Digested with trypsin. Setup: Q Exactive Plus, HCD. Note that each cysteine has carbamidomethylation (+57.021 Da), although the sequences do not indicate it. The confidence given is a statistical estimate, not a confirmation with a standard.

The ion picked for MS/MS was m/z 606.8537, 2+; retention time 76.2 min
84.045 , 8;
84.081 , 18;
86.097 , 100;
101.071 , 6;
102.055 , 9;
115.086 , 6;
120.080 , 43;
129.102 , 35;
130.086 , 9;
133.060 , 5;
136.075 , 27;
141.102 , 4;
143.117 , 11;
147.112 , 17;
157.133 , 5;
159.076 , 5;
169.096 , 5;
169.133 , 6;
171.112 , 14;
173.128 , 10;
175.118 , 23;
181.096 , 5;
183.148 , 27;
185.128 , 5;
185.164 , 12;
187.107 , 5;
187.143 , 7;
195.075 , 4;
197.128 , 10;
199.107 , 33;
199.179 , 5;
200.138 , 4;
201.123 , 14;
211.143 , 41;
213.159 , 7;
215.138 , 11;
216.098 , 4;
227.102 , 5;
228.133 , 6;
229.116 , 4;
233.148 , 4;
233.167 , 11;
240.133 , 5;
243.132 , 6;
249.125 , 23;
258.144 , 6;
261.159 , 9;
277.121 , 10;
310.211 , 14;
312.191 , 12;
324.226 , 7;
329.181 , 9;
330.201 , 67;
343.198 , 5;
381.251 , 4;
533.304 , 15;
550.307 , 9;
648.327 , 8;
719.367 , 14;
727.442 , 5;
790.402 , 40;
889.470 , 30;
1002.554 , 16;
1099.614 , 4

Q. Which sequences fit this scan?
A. IPLVAADTGSIR [0.99]

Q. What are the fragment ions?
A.
mz,ion
86.097,immonium L/I
175.118,y1
183.148,a2
211.143,b2
240.133,GSI-H2O internal
258.144,GSI internal
310.211,PLV internal
324.226,b3
381.251,PLVA internal
533.304,y5
550.307,y11^2
648.327,y6
719.367,y7
790.402,y8
889.470,y9
1002.554,y10
1099.614,y11

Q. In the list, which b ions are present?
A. b2 and b3.